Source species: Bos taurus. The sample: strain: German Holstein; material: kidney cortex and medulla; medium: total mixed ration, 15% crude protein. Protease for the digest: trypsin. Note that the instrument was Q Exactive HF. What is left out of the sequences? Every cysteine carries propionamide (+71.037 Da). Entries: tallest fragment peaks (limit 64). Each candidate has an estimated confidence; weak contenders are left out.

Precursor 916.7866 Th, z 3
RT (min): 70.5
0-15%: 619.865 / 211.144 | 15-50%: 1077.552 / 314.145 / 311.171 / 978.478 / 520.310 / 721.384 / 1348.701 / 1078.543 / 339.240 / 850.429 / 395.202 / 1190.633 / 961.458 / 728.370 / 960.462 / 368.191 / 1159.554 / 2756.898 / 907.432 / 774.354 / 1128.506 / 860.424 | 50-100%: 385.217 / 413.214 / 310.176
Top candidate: AGGAGVPAFYTSTGYGTLVQEGGSPIKY (90%)
PTMs: none; Molecular formula: C125H186N30O40; Theoretical neutral mass: 2747.3443 Da; Precursor error: -2.3 ppm; Explained intensity: 79%; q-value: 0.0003; Protein's organism: Bos taurus; Observed mass: 2747.338 Da; Stretches of unproven order: A1-G5, P7-F9, Y10-Y15, G16-T17, G22-S24, P25-I26, K27-Y28
Explained peaks:
310.176,y2
520.310,y4
721.384,y7
850.429,y8
978.478,y9
1077.552,y10
1190.633,y11
1348.701,y13
314.145,b5
413.214,b6
728.370,b9
960.462,y9-H2O
961.458,y9-NH3
1159.554,y22-H2O^2
395.202,b6-H2O
385.217,a6
211.144,internal PI
339.240,internal PIK